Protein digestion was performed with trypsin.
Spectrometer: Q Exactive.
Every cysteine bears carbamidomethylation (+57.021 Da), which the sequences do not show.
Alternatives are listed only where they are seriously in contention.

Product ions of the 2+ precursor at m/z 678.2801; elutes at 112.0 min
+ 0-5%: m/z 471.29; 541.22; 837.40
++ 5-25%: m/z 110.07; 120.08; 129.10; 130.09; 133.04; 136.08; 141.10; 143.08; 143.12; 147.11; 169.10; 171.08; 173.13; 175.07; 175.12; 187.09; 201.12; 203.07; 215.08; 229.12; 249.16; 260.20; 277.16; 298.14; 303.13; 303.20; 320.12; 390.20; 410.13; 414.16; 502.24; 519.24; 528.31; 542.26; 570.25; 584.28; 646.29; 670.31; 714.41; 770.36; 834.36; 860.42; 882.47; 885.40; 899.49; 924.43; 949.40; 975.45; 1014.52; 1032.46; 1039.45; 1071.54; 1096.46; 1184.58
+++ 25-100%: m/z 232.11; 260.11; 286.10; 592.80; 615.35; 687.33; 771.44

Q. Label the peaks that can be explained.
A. 147.11 is y1 +K, 390.20 is y3 +NE, 519.24 is y4 +E, 687.33 is y6 +PA, 834.36 is y7 +M(+15.99), 949.40 is y8 +D, 1096.46 is y9 +F, 260.11 is b2 +CV, 129.10 is y1-H2O, 130.09 is y1-NH3, 670.31 is y6-NH3, 770.36 is y7-CH4SO, 885.40 is y8-CH4SO, 1032.46 is y9-CH4SO, 133.04 is a1, 232.11 is a2, 646.29 is prec-CH4SO 2+, 298.14 is internal-PAE, 410.13 is internal-FDM(+15.99), 541.22 is internal-PAENE, 120.08 is imm(F)

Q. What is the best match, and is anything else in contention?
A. CVFDM(+15.99)PAENEK
Confidence in the match: fairly high, 90%

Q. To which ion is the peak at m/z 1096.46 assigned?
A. m/z 1096.46 is identified as y9, representing the last 9 residues (FDMPAENEK), charge 1+.

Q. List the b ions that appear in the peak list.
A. b2.

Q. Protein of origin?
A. VAMP (vesicle-associated membrane protein)-associated protein B and C (vapb, Q6P2B0), residues 121 to 131.